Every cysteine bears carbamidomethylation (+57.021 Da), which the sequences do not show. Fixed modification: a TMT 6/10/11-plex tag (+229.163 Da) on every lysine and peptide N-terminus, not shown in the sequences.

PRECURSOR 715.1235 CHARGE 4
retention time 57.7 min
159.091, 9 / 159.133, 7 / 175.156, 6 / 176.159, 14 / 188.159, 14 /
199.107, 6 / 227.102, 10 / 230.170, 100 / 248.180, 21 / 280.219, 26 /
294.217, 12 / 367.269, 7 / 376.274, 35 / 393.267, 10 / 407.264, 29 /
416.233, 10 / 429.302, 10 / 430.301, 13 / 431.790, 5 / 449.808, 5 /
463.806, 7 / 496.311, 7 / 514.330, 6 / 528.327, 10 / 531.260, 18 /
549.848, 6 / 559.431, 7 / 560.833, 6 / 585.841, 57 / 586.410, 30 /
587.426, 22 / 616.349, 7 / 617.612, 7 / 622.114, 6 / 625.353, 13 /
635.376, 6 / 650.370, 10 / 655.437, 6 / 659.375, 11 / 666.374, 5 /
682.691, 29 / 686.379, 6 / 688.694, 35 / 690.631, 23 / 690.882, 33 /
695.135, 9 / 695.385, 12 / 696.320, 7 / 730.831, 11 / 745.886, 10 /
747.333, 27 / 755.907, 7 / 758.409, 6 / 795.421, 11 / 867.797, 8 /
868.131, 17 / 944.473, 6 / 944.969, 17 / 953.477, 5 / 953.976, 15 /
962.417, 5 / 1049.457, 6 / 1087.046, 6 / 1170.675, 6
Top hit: KPEIEDVGS[+79.9663]DEEEEKK [99%]
Mods: phosphorylation on S9; Molecular formula: C109[13C]16H206N23[15N]4O45P; Precursor error: -5.9 ppm; Matched intensity: 46%; Cleavage: one end was not made by the enzyme; Order not fixed by the main ion series: P2-E3, G8-D10
Assignments:
tag ion	230.170
b6++	585.841
y1	376.274
precursor-H3PO4++++ 13C	690.882
b3++	407.264
precursor-H3PO4++++	690.631
b1	587.426
y6++	625.353
b1++	294.217
y10-H3PO4++	795.421
b5++	528.327
y9-H3PO4++	745.886
b10-H3PO4++	755.907
y4++	496.311
b4++	463.806
a1	559.431
y6-H2O++	616.349
y2++	367.269
b6	1170.675
b7++	635.376
y15-H3PO4++	1087.046
y5++	560.833
y3++	431.790

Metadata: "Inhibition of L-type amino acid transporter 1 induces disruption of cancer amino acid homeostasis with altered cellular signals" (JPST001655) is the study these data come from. The sample analysed here came from Homo sapiens. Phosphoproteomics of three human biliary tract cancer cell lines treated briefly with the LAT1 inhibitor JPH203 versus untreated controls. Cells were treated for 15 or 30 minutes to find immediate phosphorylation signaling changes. Sample conditions: material: biliary tract cancer cells; strain: KKU-213; time: 30 min; extract: Fe(III)-IMAC phosphopeptide enrichment. Peptides were generated by digestion with trypsin. The peptides were measured on Q Exactive.